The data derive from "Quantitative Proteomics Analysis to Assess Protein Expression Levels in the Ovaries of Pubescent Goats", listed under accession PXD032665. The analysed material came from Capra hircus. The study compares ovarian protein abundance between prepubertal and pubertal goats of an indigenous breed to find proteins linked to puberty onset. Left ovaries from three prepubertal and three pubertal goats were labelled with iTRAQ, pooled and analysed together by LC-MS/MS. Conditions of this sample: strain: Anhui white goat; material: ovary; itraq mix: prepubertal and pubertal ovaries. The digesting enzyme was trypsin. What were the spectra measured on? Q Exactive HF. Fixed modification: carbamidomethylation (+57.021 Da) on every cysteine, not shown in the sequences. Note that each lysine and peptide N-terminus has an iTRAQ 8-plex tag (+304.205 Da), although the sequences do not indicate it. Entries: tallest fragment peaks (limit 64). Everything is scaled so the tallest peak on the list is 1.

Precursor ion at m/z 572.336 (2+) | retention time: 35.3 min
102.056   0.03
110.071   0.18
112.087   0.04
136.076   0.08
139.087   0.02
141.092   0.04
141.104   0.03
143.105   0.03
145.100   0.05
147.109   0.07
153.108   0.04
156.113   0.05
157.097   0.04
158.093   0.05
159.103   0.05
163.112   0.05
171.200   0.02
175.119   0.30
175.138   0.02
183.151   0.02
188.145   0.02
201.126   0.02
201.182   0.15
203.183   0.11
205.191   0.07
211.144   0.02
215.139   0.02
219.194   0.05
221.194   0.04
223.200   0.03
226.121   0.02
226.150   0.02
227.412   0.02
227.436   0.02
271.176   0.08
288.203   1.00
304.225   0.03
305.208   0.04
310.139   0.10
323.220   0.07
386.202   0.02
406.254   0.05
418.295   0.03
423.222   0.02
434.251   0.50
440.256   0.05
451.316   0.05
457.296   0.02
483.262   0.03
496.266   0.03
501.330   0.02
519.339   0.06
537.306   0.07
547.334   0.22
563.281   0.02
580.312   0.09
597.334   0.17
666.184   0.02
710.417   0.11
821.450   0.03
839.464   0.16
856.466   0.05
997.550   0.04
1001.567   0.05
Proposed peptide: ELPPDLR, fair
Neutral mass: 1142.657 Da
Interpreted peaks: E immonium at 102.056; R-NH3 immonium at 112.087; y1-NH3 at 158.093; y1 at 175.119; int. LP at 211.144; y2-NH3 at 271.176; y2 at 288.203; int. PPD at 310.139; y3-NH3 at 386.202; a1 at 406.254; int. LPPD at 423.222; b1 at 434.251; y4-NH3 at 483.262; a2 at 519.339; b2 at 547.334; y5-NH3 at 580.312; y5 at 597.334; y6 at 710.417; b5 at 856.466